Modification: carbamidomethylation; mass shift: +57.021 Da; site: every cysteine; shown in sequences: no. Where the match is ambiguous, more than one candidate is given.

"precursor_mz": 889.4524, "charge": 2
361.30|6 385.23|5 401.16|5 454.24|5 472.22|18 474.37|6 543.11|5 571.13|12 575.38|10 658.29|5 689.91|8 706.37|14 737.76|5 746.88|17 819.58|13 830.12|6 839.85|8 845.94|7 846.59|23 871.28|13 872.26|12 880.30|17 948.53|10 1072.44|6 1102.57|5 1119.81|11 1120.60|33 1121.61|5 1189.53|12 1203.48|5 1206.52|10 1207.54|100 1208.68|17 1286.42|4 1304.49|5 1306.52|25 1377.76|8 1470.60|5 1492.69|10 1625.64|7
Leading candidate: VWDAVSGDELMTLAHK(+6) 99%
Formula: C72[13C]6H122N20O25S
Bond coverage: 13 of 15
Source protein: Serine-threonine kinase receptor-associated protein (Strap, Q9Z1Z2)
Observed mass: 1776.890 Da
Order not shown by the fragments: G7-D8, A14-H15
Peak identities: y3 at 361.30 | b3 at 401.16 | b4-H2O at 454.24 | b4 at 472.22 | y4 at 474.37 | b5 at 571.13 | y5 at 575.38 | b6 at 658.29 | y6 at 706.37 | y14-H2O^2 at 737.76 | y14^2 at 746.88 | y7 at 819.58 | y15^2 at 839.85 | parent-H2O^2 at 880.30 | y8 at 948.53 | b10 at 1072.44 | y10-H2O at 1102.57 | y10 at 1120.60 | y10 iso1 at 1121.61 | y11-H2O at 1189.53 | b11 at 1203.48 | y11 at 1207.54 | y11 iso1 at 1208.68 | b12-H2O at 1286.42 | b12 at 1304.49 | y12 at 1306.52 | y13 at 1377.76 | b14-H2O at 1470.60 | y14 at 1492.69 | b15 at 1625.64

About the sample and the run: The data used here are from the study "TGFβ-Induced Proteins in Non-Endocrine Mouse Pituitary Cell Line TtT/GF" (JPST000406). Organism: Mus musculus. Recorded for this sample: strain: TtT/GF; material: cultured cells; silac mix: vehicle (light) and SB431542 TGFβ receptor I inhibitor (heavy); fraction: fraction 5. Proteins were subjected to digestion with trypsin. The mass spectrometer was LTQ Orbitrap. Expect fragment mass errors of up to 0.5 m/z.